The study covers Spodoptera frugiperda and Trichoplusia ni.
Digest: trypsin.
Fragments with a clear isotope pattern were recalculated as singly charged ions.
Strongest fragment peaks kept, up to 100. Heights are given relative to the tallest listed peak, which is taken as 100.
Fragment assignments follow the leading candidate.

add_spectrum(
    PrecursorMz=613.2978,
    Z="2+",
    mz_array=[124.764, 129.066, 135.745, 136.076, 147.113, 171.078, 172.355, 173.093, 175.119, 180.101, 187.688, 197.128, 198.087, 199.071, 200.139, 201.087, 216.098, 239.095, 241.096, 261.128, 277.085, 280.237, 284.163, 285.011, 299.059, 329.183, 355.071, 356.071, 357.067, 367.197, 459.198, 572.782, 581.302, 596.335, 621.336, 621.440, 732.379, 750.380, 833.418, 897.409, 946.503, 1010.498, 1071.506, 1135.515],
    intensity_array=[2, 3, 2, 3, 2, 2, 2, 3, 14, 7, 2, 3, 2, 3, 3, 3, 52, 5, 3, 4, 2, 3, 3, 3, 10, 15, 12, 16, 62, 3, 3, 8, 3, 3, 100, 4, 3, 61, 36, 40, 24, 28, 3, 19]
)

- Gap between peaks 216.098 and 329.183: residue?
  The gap equals 113.085 and corresponds to leucine or isoleucine (L/I), which has a residue mass of 113.084.

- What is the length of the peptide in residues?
  Length: 10 residues.

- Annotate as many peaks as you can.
  175.119 is y1+ +R, 621.336 is y5+, 750.380 is y6+ +E, 897.409 is y7+ +M[Oxidation], 1010.498 is y8+ +L, 216.098 is b2+ +TN, 329.183 is b3+ +L, 833.418 is y7-CH4SO+, 946.503 is y8-CH4SO+, 198.087 is b2-H2O+, 199.071 is b2-NH3+, 581.302 is precursor-CH4SO++, 261.128 is internal LM[Oxidation], 277.085 is internal M[Oxidation]E, 136.076 is Y immonium

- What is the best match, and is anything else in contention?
  TNLM[Oxidation]EPSYVR (confidence 99%)

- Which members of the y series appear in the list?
  y1, y5, y6, y7 and y8.

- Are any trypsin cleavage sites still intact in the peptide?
  No missed cleavages.

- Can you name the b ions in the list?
  b2 and b3.

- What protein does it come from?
  Presequence protease, mitochondrial (LOC113504279, A0A7E5WQ74, Trichoplusia ni), residues 475 to 484; it is shared, with other genes numbering 1.